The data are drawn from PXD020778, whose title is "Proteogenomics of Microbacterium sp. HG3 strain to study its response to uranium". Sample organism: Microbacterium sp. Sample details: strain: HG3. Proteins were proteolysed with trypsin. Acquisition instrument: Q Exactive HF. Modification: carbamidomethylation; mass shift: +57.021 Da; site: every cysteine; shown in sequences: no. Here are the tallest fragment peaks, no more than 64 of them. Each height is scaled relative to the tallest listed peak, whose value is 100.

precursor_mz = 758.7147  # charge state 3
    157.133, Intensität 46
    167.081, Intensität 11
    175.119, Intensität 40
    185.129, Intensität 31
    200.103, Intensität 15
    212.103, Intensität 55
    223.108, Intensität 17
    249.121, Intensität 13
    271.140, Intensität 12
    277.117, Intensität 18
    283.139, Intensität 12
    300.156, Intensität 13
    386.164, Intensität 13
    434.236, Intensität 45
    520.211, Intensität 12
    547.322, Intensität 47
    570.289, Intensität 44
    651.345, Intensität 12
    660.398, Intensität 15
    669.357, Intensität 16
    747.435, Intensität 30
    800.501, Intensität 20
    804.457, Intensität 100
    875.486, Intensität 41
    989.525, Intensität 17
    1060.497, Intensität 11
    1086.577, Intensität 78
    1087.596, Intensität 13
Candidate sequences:
- ALDAGAAVFEAGDPNAGSILSTAR (0.99)
Mods: none
Precursor mass error: -2.9 ppm
Share of listed intensity explained: 88%
Cleavages seen: 13 of 23
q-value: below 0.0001
Neutral mass: 2273.122 Da
Order not shown by the fragments: A1-L2, A4-A7, F9-D13, S21-A23
Fragment matches:
804.457,y8+
1086.577,y11+
212.103,PN internal
547.322,y5+
157.133,a2+
434.236,y4+
570.289,b7+
875.486,y9+
175.119,y1+
185.129,b2+
747.435,y7+
277.117,FE internal
989.525,y10+
669.357,b8+
200.103,AGA internal
660.398,y6+
300.156,b3+
249.121,FE-CO internal
651.345,b8-H2O+
271.140,AGAA internal
283.139,PNA internal